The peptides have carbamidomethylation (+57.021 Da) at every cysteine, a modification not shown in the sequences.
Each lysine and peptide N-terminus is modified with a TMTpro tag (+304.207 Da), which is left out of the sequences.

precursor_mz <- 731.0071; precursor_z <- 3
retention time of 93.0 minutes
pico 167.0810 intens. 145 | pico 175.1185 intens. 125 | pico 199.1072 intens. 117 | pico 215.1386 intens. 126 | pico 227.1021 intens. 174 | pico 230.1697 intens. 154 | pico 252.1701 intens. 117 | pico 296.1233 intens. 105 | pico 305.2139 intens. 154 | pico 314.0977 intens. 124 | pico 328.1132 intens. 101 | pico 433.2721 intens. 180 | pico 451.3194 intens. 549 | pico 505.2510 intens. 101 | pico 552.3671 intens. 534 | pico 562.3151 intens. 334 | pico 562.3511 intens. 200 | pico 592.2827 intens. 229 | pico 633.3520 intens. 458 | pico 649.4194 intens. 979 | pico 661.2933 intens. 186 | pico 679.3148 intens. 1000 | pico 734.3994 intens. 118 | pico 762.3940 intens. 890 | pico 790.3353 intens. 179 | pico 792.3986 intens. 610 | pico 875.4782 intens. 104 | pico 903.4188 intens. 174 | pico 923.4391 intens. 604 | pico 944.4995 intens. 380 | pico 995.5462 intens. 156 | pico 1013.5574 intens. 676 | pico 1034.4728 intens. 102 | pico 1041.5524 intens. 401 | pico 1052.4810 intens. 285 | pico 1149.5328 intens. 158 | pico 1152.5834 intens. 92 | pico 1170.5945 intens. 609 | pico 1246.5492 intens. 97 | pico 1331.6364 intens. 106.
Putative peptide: QEAELS[Phospho]PEMISSGSWR
Certainty: high, 99%
Next best: none in contention
Modified residues: phosphorylation on S6 | Formula: C84[13C]7H145N22[15N]2O34PS | Calculated monoisotopic mass: 2189.9989 Da | Error: +0.3 ppm | Backbone bonds with an ion: 13 of 15 | Organism: Mus musculus | Observed mass: 2189.999 Da
Marked peaks:
pico 167.0810 intens. 145 "?" | pico 175.1185 intens. 125 "y1" | pico 199.1072 intens. 117 "int(PE-28)" | pico 215.1386 intens. 126 "?" | pico 227.1021 intens. 174 "int(PE)" | pico 230.1697 intens. 154 "?" | pico 252.1701 intens. 117 "?" | pico 296.1233 intens. 105 "?" | pico 305.2139 intens. 154 "whole tag" | pico 314.0977 intens. 124 "?" | pico 328.1132 intens. 101 "?" | pico 433.2721 intens. 180 "b1" | pico 451.3194 intens. 549 "?" | pico 505.2510 intens. 101 "y4" | pico 552.3671 intens. 534 "?" | pico 562.3151 intens. 334 "b2" | pico 562.3511 intens. 200 "?" | pico 592.2827 intens. 229 "y5" | pico 633.3520 intens. 458 "b3" | pico 649.4194 intens. 979 "?" | pico 661.2933 intens. 186 "?" | pico 679.3148 intens. 1000 "y6" | pico 734.3994 intens. 118 "a4" | pico 762.3940 intens. 890 "b4" | pico 790.3353 intens. 179 "?" | pico 792.3986 intens. 610 "y7" | pico 875.4782 intens. 104 "b5" | pico 903.4188 intens. 174 "?" | pico 923.4391 intens. 604 "y8" | pico 944.4995 intens. 380 "b6-98" | pico 995.5462 intens. 156 "?" | pico 1013.5574 intens. 676 "?" | pico 1034.4728 intens. 102 "y9-18" | pico 1041.5524 intens. 401 "b7-98" | pico 1052.4810 intens. 285 "y9" | pico 1149.5328 intens. 158 "y10" | pico 1152.5834 intens. 92 "?" | pico 1170.5945 intens. 609 "b8-98" | pico 1246.5492 intens. 97 "?" | pico 1331.6364 intens. 106 "y12-98".

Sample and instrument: Taxonomy: Mus musculus. The sample: material: chondrocytes; extract: phosphopeptide enriched (Fe-NTA); fraction: 11. The proteins had been digested by trypsin. Measurements were performed with Orbitrap Fusion Lumos as the instrument.